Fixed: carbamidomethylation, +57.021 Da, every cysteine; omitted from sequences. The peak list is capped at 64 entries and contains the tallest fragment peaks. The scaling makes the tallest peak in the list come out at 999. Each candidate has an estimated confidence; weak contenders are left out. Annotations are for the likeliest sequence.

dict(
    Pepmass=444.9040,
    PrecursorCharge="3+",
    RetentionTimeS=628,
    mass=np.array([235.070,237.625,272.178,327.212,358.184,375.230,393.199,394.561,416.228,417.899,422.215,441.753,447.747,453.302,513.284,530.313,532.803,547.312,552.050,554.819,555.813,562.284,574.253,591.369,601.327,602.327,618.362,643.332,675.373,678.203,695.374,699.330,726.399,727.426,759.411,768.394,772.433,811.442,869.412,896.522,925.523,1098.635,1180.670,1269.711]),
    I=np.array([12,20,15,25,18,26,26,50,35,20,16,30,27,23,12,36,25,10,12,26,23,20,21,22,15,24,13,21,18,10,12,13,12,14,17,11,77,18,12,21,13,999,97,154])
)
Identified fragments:
mz,ion
1098.635,y11
772.433,y8
375.230,y3
327.212,internal GLR
358.184,b7^2
675.373,y7
601.327,y6-17
618.362,y6
869.412,b9-18
235.070,b2
768.394,b8-18
547.312,y5
Leading candidate: SM(+15.99)GLRPGATASIR
Match probability: 99%
Modifications: oxidation on M2
Error: -5.8 ppm
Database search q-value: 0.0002

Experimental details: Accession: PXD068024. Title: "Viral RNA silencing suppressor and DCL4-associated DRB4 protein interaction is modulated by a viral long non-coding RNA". Sample source (organism): Nicotiana benthamiana. Peptides were generated by digestion with trypsin.